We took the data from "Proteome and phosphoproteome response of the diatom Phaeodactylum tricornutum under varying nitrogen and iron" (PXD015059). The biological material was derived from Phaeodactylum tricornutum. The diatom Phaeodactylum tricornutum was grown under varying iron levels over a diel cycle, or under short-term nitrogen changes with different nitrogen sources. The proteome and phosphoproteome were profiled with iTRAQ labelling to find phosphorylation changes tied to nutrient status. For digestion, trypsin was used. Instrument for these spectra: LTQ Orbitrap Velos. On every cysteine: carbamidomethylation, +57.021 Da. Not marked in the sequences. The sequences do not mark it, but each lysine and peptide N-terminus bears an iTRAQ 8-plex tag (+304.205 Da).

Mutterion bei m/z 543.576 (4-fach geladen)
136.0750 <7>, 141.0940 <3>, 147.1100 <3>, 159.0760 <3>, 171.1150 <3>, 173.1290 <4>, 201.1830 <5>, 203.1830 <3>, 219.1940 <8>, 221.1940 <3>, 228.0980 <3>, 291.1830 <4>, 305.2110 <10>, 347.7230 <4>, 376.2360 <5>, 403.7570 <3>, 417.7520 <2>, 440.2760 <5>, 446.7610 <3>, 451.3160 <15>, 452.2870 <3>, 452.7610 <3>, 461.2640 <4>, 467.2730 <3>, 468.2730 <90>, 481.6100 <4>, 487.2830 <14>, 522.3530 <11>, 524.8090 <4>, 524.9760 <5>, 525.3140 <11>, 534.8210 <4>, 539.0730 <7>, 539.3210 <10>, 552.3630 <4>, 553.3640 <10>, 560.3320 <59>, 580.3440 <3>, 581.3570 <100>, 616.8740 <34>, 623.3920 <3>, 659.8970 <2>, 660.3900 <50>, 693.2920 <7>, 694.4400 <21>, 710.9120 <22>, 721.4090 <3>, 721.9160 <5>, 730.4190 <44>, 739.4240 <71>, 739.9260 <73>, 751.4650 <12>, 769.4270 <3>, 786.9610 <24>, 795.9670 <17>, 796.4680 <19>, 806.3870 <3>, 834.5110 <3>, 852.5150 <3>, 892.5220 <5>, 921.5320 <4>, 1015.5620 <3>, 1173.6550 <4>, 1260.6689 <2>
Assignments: Y immonium = 136.0750, GT internal = 159.0760, intact tag = 305.2110, a1 = 440.2760, y5^2 = 446.7610, y1 = 451.3160, b1 = 468.2730, y2 = 522.3530, y6^2 = 524.8090, parent-H2O^4 = 539.0730, parent-NH3^4 = 539.3210, a2 = 553.3640, y7^2 = 560.3320, b2 = 581.3570, y8^2 = 616.8740, y9^2 = 660.3900, b3 = 694.4400, y10^2 = 710.9120, y11-H2O^2 = 730.4190, y11^2 = 739.4240, y11^2 13C = 739.9260, b4 = 751.4650, y12-H2O^2 = 786.9610, y12^2 = 795.9670, y12^2 13C = 796.4680, b5 = 852.5150, y5 = 892.5220, b6-H2O = 921.5320
ID: YLLGTSIARPCIAK, probability 99%
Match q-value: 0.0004
Protein: Argininosuccinate synthase (PTTT1_LOCUS7083, A0A8J9SPG7)
Measured neutral mass: 2170.275 Da
Order not shown by the fragments: P10-I12